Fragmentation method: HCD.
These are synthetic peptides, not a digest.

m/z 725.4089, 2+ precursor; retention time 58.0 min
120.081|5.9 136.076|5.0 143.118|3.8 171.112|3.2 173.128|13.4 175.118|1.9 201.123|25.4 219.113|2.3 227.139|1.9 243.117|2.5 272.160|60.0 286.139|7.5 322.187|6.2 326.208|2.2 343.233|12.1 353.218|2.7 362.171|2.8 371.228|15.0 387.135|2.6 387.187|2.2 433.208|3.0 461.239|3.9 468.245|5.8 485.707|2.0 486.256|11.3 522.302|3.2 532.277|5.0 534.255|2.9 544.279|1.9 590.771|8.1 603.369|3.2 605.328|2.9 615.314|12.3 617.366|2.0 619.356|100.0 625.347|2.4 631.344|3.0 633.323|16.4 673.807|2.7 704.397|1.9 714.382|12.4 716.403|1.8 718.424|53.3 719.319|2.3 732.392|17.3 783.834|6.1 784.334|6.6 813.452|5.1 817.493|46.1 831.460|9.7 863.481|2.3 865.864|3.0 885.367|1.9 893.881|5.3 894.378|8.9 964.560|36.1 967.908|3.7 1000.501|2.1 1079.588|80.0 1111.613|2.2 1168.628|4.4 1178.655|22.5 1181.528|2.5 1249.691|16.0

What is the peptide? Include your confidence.
SLAVDFVVPSLFR, probability 99%

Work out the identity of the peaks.
619.356 (y5+) | 1079.588 (y9+) | 272.160 (b3+) | 718.424 (y6+) | 817.493 (y7+) | 964.560 (y8+) | 201.123 (b2+) | 1178.655 (y10+) | 732.392 (b7+) | 633.323 (b6+) | 1249.691 (y11+) | 371.228 (b4+) | 173.128 (a2+) | 714.382 (b7-H2O+) | 615.314 (b6-H2O+) | 343.233 (a4+) | 486.256 (b5+) | 831.460 (b8+) | 286.139 (int(AVD)) | 322.187 (y2+) | 120.081 (F immonium) | 468.245 (b5-H2O+) | 813.452 (b8-H2O+) | 461.239 (int(VDFV)) | 143.118 (int(AV-CO)) | 522.302 (y4+) | 171.112 (int(AV)) | 433.208 (int(AVDF)) | 605.328 (a6+) | 362.171 (int(VDF)) | 353.218 (b4-H2O+) | 625.347 (y11++) | 175.118 (y1+) | 704.397 (a7+) | 716.403 (p-H2O++)

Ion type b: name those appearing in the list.
b2, b3, b4, b5, b6, b7 and b8.

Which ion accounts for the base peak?
m/z 619.356, ion y5+, the last 5 residues (PSLFR), charge 1+.

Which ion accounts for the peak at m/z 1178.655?
The peak at m/z 1178.655 comes from y10+, that is, the last 10 residues (VDFVVPSLFR), charge 1+.

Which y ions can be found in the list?
y1, y2, y4, y5, y6, y7, y8, y9, y10 and y11.